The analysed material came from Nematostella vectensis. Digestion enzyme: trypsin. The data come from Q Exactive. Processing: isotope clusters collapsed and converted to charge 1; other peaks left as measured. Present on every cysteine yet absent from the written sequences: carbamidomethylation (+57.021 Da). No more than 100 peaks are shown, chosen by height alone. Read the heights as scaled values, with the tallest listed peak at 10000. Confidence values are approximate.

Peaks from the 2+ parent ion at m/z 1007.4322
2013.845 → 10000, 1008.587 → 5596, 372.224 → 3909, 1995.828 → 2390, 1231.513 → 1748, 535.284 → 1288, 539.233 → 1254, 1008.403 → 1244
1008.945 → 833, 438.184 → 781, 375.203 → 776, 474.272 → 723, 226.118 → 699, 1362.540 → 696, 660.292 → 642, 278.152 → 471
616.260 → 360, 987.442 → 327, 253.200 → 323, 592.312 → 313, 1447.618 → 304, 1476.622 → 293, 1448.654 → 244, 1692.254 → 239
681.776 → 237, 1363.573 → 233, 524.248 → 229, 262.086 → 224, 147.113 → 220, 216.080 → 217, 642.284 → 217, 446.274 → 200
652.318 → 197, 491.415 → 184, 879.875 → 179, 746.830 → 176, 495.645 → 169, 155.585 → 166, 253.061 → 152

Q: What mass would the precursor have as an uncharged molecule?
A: Evaluating 2 × (m/z − 1.00728) gives 2012.850 Da.

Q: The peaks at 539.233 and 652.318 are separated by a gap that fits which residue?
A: With a residue mass of 113.084, leucine or isoleucine (L/I) matches the gap of 113.085.

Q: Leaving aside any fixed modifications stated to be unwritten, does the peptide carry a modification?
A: No, there is none to report.

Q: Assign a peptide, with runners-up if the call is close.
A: ERGSETPTEEDMITCMK - secure

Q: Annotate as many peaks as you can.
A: 1231.51 = b11, 539.23 = y4, 438.18 = y3, 1362.54 = b12, 660.29 = b6, 278.15 = y2, 616.26 = b11(2+), 987.44 = b9, 681.78 = b12(2+), 147.11 = y1, 642.28 = b6-H2O, 652.32 = y5

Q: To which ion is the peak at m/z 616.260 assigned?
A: For m/z 616.260, the assignment is b11(2+): the first 11 residues (ERGSETPTEED), charge 2+.